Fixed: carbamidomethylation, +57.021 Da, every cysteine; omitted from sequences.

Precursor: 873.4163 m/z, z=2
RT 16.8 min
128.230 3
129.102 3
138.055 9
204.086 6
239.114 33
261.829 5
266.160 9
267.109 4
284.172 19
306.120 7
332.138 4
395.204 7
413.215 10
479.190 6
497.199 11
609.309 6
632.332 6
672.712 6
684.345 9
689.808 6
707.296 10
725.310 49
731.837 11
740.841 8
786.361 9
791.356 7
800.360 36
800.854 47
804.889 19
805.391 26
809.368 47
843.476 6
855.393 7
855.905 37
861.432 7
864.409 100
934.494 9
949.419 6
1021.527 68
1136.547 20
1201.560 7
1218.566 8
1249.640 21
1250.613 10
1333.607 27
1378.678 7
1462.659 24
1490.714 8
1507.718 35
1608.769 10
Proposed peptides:
  HTEELDSHLRDEHK (0.99)
PTMs: none | Backbone bonds with an ion: 12 of 13 | Protein: Zinc finger protein 462 (ZNF462, Q96JM2) | Order not shown by the fragments: R10-D11
Peak assignments: {"precursor-H2O++": 864.409, "y8": 1021.527, "b6": 725.310, "b13++": 800.360, "y12": 1507.718, "b2": 239.114, "b11": 1333.607, "y13++ 13C": 805.391, "b12": 1462.659, "y10": 1249.640, "y9": 1136.547, "y2": 284.172, "y13++": 804.889, "b4": 497.199, "b12++": 731.837, "y13": 1608.769, "b6-H2O": 707.296, "y3": 413.215, "y2-H2O": 266.160, "y5": 684.345, "y7": 934.494, "y12-NH3": 1490.714, "y11": 1378.678, "b13-H2O++": 791.356, "y3-H2O": 395.204, "b10-NH3": 1201.560, "b4-H2O": 479.190, "b8": 949.419, "int(EH)": 267.109, "y1-H2O": 129.102}

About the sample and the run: Source species: Homo sapiens. Sample details: strain: U2OS; treatment: untreated; time: 0 h; extract: His10-SUMO-2 conjugate purification (denaturing). Enzyme: trypsin. Fragmented by HCD.